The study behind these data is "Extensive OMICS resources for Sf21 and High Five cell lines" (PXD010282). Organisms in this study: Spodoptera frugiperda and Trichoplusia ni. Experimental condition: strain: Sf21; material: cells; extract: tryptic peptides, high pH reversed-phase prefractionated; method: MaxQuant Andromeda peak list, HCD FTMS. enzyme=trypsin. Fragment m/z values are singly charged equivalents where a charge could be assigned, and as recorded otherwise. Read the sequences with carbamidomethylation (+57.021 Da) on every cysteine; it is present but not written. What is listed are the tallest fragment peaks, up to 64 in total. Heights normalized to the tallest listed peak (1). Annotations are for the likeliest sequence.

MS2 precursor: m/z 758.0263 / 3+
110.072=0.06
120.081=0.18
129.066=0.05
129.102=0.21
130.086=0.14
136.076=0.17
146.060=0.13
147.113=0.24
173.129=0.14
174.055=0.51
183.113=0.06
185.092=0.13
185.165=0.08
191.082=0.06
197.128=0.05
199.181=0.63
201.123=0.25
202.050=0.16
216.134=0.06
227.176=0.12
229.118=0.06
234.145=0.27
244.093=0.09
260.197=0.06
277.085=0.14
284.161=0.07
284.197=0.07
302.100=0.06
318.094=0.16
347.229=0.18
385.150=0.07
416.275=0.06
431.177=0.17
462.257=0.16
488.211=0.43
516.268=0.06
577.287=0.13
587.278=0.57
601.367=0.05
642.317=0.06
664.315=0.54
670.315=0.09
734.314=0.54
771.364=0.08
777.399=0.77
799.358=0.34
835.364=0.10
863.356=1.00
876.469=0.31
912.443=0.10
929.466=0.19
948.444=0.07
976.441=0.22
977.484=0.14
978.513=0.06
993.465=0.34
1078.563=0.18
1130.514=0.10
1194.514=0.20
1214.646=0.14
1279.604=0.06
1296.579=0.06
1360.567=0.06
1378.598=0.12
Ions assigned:
863.356 b7
777.399 y7
587.278 b5
734.314 b6
664.315 y6
488.211 b4
799.358 b7-CH4SO
876.469 y8
234.145 y2
201.123 int TV
147.113 y1
976.441 b8
129.102 y1-H2O
1194.514 b9
347.229 y3
1078.563 y10
431.177 int SEDV
318.094 int SDD
462.257 y4
130.086 y1-NH3
173.129 int TV-CO
277.085 int M(ox)E
577.287 y5
1378.598 b11-H2O
1130.514 b9-CH4SO
835.364 a7
912.443 b8-CH4SO
670.315 b6-CH4SO
948.444 a8
216.134 y2-H2O
1279.604 y11-NH3
229.118 int DL
183.113 int TV-H2O
Proposed peptide: RSEDVM(ox)ELW(diox)TTVLSDDLSK [0.90]
Elemental formula: C95H154N24O38S
Theoretical neutral mass: 2271.0577 Da
Error: -0.3 ppm
Explained intensity: 67%
From protein: ER membrane protein complex subunit 2 (LOC118269694, A0A9R0D5U7)
Location: 27-45
Taxon: Spodoptera frugiperda
Precursor neutral mass: 2271.057 Da
Stretches of unproven order: R1-D4